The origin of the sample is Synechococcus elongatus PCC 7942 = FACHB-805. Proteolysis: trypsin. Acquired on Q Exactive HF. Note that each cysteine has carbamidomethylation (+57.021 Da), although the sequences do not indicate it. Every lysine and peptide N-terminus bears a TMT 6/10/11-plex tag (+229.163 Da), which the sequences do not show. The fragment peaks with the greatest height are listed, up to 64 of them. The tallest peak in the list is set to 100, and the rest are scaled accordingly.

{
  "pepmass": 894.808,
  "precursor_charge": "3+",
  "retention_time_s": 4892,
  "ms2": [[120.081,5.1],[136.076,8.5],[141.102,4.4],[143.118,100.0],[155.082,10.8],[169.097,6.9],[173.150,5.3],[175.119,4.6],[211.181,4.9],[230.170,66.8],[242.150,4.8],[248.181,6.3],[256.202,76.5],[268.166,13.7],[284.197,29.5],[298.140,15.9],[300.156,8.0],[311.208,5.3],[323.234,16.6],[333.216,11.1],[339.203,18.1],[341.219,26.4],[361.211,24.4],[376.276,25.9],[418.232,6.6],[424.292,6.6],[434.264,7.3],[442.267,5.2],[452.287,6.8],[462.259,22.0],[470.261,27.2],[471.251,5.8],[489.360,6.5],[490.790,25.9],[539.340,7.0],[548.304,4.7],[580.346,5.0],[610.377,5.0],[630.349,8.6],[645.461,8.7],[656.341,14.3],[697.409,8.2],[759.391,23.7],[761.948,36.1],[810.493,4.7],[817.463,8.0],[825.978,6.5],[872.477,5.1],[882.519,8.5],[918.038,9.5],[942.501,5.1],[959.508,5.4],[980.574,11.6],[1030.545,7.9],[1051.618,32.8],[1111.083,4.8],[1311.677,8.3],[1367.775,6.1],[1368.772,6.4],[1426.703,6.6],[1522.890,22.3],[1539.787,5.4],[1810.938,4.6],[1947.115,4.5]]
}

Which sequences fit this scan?
MTPAEISALLDSEDYGDRLK
Probability: 99%

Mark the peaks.
136.076 is Imm-Y | 230.170 is intact tag | 298.140 is internal PAE | 323.234 is y3(2+) | 333.216 is a1 | 361.211 is b1 | 376.276 is y1 | 434.264 is a2 | 462.259 is b2 | 489.360 is y2 | 490.790 is y6(2+) | 548.304 is y7(2+) | 630.349 is b4 | 645.461 is y3 | 656.341 is y9(2+) | 759.391 is b5 | 872.477 is b6 | 959.508 is b7 | 980.574 is y6 | 1030.545 is b8 | 1111.083 is y18(2+) | 1311.677 is y9 | 1426.703 is y10 | 1539.787 is y11 | 1810.938 is y14

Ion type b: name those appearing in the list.
b1, b2, b4, b5, b6, b7 and b8.